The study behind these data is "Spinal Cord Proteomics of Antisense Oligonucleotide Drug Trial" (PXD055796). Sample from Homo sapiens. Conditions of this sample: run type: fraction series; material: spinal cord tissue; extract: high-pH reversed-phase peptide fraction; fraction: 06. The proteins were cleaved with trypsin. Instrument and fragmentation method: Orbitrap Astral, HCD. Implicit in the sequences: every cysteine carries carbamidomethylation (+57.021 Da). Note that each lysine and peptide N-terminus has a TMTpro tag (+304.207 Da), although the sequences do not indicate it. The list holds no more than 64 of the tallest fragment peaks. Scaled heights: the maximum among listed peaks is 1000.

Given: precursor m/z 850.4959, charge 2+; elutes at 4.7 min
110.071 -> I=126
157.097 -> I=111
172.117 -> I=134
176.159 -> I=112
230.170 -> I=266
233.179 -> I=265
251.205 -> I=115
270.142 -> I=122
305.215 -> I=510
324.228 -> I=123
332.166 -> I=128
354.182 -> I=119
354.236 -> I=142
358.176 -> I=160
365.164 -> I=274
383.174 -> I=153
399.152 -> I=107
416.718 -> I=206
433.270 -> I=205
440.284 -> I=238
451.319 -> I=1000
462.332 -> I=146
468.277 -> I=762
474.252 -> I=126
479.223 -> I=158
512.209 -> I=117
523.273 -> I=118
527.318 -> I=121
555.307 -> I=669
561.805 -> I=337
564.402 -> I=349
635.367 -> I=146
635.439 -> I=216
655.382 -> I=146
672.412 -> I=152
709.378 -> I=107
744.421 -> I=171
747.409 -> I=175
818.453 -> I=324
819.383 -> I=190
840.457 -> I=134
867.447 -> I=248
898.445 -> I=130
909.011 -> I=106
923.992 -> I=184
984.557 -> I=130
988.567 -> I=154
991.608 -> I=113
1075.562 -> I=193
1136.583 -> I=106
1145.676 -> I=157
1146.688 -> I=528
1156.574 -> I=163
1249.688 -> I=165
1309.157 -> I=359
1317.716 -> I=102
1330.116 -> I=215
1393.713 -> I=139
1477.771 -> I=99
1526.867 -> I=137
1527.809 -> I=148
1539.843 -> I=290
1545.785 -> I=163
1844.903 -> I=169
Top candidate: YSPGGTPTAIK 0.99
Mass error: -1.7 ppm
Bond coverage: 7 of 10
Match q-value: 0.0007
From protein: Plasma kallikrein (KLKB1, P03952)
Precursor neutral mass: 1698.977 Da
Residues whose order the peaks leave open: P3-G4, G5-T6, P7-T8
Peak annotations: 270.142 -> int PTA, 305.215 -> intact tag, 440.284 -> a1, 451.319 -> y1, 468.277 -> b1, 527.318 -> a2, 555.307 -> b2, 564.402 -> y2, 635.439 -> y3, 709.378 -> b4, 867.447 -> b6, 991.608 -> y7, 1136.583 -> b9, 1145.676 -> y9